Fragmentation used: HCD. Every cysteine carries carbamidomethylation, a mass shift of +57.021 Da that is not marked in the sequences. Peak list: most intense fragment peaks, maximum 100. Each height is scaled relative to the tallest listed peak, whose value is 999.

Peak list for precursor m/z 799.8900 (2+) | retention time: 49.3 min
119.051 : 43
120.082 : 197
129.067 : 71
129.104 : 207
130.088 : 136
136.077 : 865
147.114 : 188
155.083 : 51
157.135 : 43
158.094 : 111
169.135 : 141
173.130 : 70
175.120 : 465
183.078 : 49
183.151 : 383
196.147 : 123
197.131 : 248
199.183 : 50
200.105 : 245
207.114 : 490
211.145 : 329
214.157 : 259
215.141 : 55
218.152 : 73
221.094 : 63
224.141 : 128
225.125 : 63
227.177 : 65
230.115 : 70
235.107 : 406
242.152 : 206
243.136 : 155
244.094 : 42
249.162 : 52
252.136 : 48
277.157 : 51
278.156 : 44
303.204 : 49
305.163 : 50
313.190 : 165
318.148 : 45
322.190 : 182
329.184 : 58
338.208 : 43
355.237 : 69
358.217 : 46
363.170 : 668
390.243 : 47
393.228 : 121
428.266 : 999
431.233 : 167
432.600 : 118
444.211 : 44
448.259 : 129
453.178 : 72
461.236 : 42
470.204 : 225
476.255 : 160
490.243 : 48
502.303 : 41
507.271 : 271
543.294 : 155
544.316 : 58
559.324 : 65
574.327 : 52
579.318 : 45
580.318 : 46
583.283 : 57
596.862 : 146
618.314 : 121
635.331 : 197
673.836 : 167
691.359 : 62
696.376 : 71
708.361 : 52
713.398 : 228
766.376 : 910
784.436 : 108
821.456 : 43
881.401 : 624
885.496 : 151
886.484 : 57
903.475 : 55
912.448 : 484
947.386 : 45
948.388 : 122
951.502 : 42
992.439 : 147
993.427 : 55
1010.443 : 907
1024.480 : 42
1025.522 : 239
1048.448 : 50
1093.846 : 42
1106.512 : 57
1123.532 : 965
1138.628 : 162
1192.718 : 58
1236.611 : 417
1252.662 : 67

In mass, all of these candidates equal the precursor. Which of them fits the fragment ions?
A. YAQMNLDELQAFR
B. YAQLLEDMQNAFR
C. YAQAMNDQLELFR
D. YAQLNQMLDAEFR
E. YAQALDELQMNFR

YAQLLEDMQNAFR, candidate B. How many b and y ions match? 6 for A, 13 for B, 6 for C, 8 for D and 6 for E.

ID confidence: confident, 99%
Assignments: y1 175.120 | y2 322.190 | y3 393.228 | y4 507.271 | y5 635.331 | y6 766.376 | y7 881.401 | y8 1010.443 | y9 1123.532 | y10 1236.611 | b2 235.107 | b3 363.170 | b4 476.255 | y1-NH3 158.094 | y2-NH3 305.163 | y4-NH3 490.243 | y8-H2O 992.439 | y8-NH3 993.427 | y9-NH3 1106.512 | y11-H2O++ 673.836 | a2 207.114 | a4 448.259 | internal LL-CO 199.183 | internal AQ 200.105 | internal QL-CO 214.157 | internal LE-CO 215.141 | internal LE-H2O 225.125 | internal LL 227.177 | internal QL 242.152 | internal LE 243.136 | internal AQL 313.190 | internal QLL 355.237 | imm(F) 120.082 | imm(Y) 136.077